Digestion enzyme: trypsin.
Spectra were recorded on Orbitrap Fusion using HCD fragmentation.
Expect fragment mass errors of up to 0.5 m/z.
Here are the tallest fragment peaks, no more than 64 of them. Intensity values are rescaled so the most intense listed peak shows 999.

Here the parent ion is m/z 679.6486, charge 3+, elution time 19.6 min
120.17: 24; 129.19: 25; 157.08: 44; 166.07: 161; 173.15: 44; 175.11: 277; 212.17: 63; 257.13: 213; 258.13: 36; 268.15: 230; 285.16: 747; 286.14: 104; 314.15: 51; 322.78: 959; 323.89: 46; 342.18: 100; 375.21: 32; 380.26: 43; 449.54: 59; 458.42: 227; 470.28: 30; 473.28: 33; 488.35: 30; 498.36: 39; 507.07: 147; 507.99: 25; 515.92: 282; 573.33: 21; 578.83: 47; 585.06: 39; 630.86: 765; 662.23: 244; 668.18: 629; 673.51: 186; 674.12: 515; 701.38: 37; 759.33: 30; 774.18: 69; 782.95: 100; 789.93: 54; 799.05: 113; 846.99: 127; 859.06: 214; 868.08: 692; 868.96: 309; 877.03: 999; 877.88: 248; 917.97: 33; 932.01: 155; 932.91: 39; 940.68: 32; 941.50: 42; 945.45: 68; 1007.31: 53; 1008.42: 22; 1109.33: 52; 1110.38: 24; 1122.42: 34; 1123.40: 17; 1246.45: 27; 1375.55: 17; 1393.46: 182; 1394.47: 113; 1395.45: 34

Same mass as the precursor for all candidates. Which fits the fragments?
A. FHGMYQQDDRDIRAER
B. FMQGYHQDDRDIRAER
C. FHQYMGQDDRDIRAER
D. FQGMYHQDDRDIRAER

A: FHGMYQQDDRDIRAER. Number of matched b and y ions: 19 for A, 13 for B, 15 for C and 13 for D.

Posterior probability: 99%
Assigned peaks:
y(1): 175.11
y(3): 375.21
y(5) 2+: 322.78
y(6): 759.33
y(6) 2+: 380.26
y(7) 2+: 458.42
y(8) 2+: 515.92
y(9) 2+: 573.33
y(11) 2+: 701.38
y(12) 2+: 782.95
y(14) 2+: 877.03
y(14) 3+: 585.06
y(15) 2+: 945.45
b(2): 285.16
b(3): 342.18
b(4): 473.28
b(8): 1007.31
b(9): 1122.42
b(11): 1393.46
b(15) 2+: 932.01
y(1)-H2O: 157.08
b(2)-NH3: 268.15
b(11)-H2O: 1375.55
a(2): 257.13
a(3): 314.15
y(8)-H2O 2+ or y(8)-NH3 2+: 507.07
y(15) 3+ or b(10)-H2O 2+: 630.86
b(8) isotope: 1008.42
b(9) isotope: 1123.40
b(11) isotope: 1394.47